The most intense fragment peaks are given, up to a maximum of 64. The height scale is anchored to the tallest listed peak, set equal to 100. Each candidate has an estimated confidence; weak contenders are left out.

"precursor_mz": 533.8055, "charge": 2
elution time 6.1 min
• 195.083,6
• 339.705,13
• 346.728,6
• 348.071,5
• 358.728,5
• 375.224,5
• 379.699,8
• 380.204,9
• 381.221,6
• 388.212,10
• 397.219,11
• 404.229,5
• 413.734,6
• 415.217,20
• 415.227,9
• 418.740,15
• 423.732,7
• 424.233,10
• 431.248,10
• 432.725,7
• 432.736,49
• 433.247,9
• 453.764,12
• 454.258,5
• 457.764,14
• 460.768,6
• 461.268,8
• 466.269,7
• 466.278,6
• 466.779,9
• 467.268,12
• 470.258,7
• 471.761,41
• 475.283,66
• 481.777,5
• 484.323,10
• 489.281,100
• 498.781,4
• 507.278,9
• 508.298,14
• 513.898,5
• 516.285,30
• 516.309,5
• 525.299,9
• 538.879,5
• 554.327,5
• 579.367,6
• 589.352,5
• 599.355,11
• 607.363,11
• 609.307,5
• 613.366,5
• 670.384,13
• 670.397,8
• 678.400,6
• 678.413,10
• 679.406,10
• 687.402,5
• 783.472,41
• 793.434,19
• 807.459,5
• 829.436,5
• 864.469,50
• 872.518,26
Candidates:
#1 GHGKKVADALA (confidence 99%)
Mods: none
Formula: C46H79N15O14
Intensity explained: 41%
Neutral mass: 1065.596 Da
Order not fixed by the main ion series: G1-H2, G3-K4
Ions assigned:
• 195.083,6 [none]
• 339.705,13 [b7++]
• 346.728,6 [none]
• 348.071,5 [none]
• 358.728,5 [none]
• 375.224,5 [none]
• 379.699,8 [none]
• 380.204,9 [b4]
• 381.221,6 [none]
• 388.212,10 [b8-H2O++]
• 397.219,11 [b8++]
• 404.229,5 [none]
• 413.734,6 [none]
• 415.217,20 [none]
• 415.227,9 [none]
• 418.740,15 [none]
• 423.732,7 [b9-H2O++]
• 424.233,10 [none]
• 431.248,10 [none]
• 432.725,7 [none]
• 432.736,49 [b9++]
• 433.247,9 [none]
• 453.764,12 [none]
• 454.258,5 [none]
• 457.764,14 [none]
• 460.768,6 [none]
• 461.268,8 [none]
• 466.269,7 [none]
• 466.278,6 [none]
• 466.779,9 [none]
• 467.268,12 [none]
• 470.258,7 [none]
• 471.761,41 [none]
• 475.283,66 [none]
• 481.777,5 [none]
• 484.323,10 [none]
• 489.281,100 [b10++]
• 498.781,4 [none]
• 507.278,9 [none]
• 508.298,14 [b5]
• 513.898,5 [none]
• 516.285,30 [none]
• 516.309,5 [none]
• 525.299,9 [none]
• 538.879,5 [none]
• 554.327,5 [none]
• 579.367,6 [a6]
• 589.352,5 [b6-H2O]
• 599.355,11 [none]
• 607.363,11 [b6]
• 609.307,5 [none]
• 613.366,5 [none]
• 670.384,13 [y7-NH3]
• 670.397,8 [none]
• 678.400,6 [b7]
• 678.413,10 [none]
• 679.406,10 [none]
• 687.402,5 [y7]
• 783.472,41 [none]
• 793.434,19 [b8]
• 807.459,5 [none]
• 829.436,5 [none]
• 864.469,50 [b9]
• 872.518,26 [y9]

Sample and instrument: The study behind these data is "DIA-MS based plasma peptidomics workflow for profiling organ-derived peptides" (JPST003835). organism=Mus musculus. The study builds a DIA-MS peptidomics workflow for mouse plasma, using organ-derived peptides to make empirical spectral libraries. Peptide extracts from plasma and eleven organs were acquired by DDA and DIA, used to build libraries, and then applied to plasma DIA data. Sample conditions: material: kidney; extract: endogenous peptide extract. Keep in mind that nobody digested this sample with a protease before measuring it. Instrument used: timsTOF HT.